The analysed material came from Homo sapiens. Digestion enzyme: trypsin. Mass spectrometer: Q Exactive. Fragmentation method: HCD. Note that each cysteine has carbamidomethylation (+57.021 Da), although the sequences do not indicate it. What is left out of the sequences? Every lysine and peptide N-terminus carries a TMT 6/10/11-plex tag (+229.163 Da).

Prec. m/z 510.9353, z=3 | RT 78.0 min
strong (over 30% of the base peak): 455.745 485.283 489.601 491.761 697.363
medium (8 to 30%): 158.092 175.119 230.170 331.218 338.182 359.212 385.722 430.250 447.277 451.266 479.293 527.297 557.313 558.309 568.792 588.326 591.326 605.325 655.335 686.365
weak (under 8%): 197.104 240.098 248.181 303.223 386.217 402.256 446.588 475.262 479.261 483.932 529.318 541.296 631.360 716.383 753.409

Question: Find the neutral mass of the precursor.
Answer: Neutral mass: 1529.784 Da; formula: (m/z − 1.00728) × 3.

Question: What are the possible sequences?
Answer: TPEGRPDVQM[+15.9949]R
Match confidence: confident, 99%
Not ruled out: -

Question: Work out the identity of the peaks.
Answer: {"y1-NH3": 158.092, "y1": 175.119, "tag ion": 230.170, "a1": 303.223, "b1": 331.218, "b5²⁺": 385.722, "y3-CH4SO": 386.217, "y4-CH4SO": 485.283, "p-CH4SO³⁺": 489.601, "b7²⁺": 491.761, "a3": 529.318, "b8²⁺": 541.296, "b3": 557.313, "b9²⁺": 605.325, "y6-CH4SO": 697.363, "b5-NH3": 753.409}

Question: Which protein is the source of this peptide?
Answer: Polypeptide N-acetylgalactosaminyltransferase 4 (GALNT4, Q8N4A0), residues 553 to 563.

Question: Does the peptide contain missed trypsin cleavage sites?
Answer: No missed cleavages.